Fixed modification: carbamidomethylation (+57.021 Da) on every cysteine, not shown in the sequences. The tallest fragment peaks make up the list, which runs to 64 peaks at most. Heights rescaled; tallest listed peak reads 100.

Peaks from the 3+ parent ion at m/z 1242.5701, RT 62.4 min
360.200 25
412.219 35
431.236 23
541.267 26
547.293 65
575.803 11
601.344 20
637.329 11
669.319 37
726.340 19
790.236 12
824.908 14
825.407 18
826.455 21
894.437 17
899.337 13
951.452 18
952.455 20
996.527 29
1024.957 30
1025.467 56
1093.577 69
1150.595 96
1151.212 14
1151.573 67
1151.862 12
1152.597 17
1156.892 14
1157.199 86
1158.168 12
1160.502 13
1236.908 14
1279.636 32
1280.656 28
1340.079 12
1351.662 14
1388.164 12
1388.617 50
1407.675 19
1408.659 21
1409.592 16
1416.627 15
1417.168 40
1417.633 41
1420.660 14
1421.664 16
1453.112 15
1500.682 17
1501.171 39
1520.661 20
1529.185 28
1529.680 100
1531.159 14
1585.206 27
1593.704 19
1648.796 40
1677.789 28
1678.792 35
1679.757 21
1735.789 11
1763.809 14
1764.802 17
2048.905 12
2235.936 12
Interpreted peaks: 360.200 (y3+ +GQR); 431.236 (y4+ +A); 601.344 (y6+ +GL); 826.455 (y8+ +PQ); 996.527 (y10+ +P(+15.99)G); 1093.577 (y11+ +P); 547.293 (y11++); 1150.595 (y12+ +G); 575.803 (y12++); 1279.636 (y13+ +E); 1407.675 (y15+ +GA); 1648.796 (y18+ +GPS); 824.908 (y18++); 1763.809 (y19+ +D); 2048.905 (y22+ +P(+15.99)GD); 1024.957 (y22++); 1416.627 (y30++); 1500.682 (y32++ +PA); 1529.185 (y33++ +G); 541.267 (b6+); 669.319 (b7+ +Q); 726.340 (b8+ +G); 894.437 (b10+ +PA); 951.452 (b11+ +G); 1677.789 (b18+); 1520.661 (y33-NH3++); 1160.502 (b13-NH3+); 1236.908 (prec-NH3+++); 412.219 (int. P(+15.99)GLQ); 825.407 (y18++ iso1); 952.455 (b11+ iso1); 1025.467 (y22++ iso1); 1501.171 (y32++ iso1); 1678.792 (b18+ iso1); 1764.802 (y19+ iso1)
Sequence: AGEP(+15.99)GLQGPAGP(+15.99)P(+15.99)GEKGEP(+15.99)GDDGPSGAEGPP(+15.99)GPQGLAGQR (confidence 0.35); or another sequence or form (confidence 0.65)
Observed mass: 3724.688 Da

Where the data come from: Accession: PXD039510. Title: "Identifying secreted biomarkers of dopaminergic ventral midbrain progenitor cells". Species of origin: Homo sapiens. Conditions of this sample: method: label-free LC-MS/MS, Q Exactive HF-X. The proteins underwent trypsin digestion. Fragmentation used: HCD.